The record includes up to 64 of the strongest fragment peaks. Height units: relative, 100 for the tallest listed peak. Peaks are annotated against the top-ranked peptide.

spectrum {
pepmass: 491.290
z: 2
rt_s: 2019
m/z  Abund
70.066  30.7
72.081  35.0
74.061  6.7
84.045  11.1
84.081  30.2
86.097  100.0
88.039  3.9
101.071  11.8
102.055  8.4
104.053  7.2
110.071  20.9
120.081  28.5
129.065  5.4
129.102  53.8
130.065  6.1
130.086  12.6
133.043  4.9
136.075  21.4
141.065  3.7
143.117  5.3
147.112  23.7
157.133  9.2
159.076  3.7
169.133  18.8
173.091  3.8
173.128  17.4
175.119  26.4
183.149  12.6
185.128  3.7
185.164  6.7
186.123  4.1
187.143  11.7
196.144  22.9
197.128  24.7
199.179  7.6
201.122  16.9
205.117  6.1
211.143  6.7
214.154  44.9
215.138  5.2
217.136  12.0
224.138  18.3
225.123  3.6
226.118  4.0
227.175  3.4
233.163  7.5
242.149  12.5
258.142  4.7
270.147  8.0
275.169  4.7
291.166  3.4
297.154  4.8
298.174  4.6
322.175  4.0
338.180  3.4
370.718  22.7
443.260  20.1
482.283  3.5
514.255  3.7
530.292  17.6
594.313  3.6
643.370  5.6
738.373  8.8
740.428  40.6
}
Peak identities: 86.097 -> immonium L/I, 129.102 -> y1-H2O, 214.154 -> a2, 740.428 -> y7, 70.066 -> immonium P, 84.081 -> immonium K-NH3, 147.112 -> y1, 370.718 -> y7(2+), 443.260 -> y4, 224.138 -> b2-H2O, 530.292 -> y5, 173.128 -> int. LS-CO, 201.122 -> int. LS, 183.149 -> int. LP-CO, 130.086 -> y1-NH3, 242.149 -> b2, 101.071 -> a1, 84.045 -> immonium Q-NH3, 211.143 -> int. LP, 643.370 -> y6, 297.154 -> int. PAQ, 275.169 -> y2, 258.142 -> y2-NH3, 298.174 -> int. PLS, 322.175 -> b3-NH3, 225.123 -> b2-NH3, 482.283 -> prec-H2O(2+)
Proposed peptide: QLPLSPAQK (confident)
Modifications: none
Calculated mass: 980.5655 Da
Precursor neutral mass: 980.565 Da
Order taken from the database: Q1-L2, P6-A7

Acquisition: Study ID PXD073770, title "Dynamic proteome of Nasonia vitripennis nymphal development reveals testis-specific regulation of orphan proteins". The biological material was derived from Nasonia vitripennis. The sample was digested using trypsin. Spectra from Q Exactive HF.